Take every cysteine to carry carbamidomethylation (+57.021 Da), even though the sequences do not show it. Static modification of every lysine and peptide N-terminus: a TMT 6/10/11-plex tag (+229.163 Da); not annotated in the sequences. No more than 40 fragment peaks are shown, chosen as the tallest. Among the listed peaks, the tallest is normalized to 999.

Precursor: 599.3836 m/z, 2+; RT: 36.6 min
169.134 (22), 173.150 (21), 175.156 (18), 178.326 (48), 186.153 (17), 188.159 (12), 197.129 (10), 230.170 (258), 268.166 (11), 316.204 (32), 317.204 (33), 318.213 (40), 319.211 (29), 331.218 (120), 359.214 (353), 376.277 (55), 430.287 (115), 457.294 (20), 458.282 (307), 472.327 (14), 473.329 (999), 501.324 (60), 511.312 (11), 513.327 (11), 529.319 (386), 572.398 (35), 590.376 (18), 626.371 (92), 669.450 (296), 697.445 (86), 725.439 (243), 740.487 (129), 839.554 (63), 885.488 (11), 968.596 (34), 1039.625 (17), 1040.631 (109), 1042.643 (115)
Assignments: 473.329 y(2); 529.319 b(3); 359.214 b(1); 458.282 b(2); 669.450 y(4); 230.170 tag ion; 725.439 b(5); 740.487 y(5); 331.218 a(1); 430.287 a(2); 626.371 b(4); 697.445 a(5); 839.554 y(6); 501.324 a(3); 376.277 y(1); 572.398 y(3); 169.134 PV-28 internal; 590.376 p-18(2+); 511.312 b(3)-18; 268.166 VAP internal; 197.129 PV internal
Best hit: EVAPVPK, 99%
Modified residues: only the fixed ones; Calculated mass: 1196.7535 Da; Species: Homo sapiens; Neutral mass: 1196.753 Da; Stretches of unproven order: none

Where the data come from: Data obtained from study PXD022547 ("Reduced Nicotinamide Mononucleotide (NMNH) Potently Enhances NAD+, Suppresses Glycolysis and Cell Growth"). The sample was prepared from Homo sapiens. The digest was prepared with trypsin. Fragmentation was carried out by HCD, with Orbitrap Fusion Lumos as the instrument.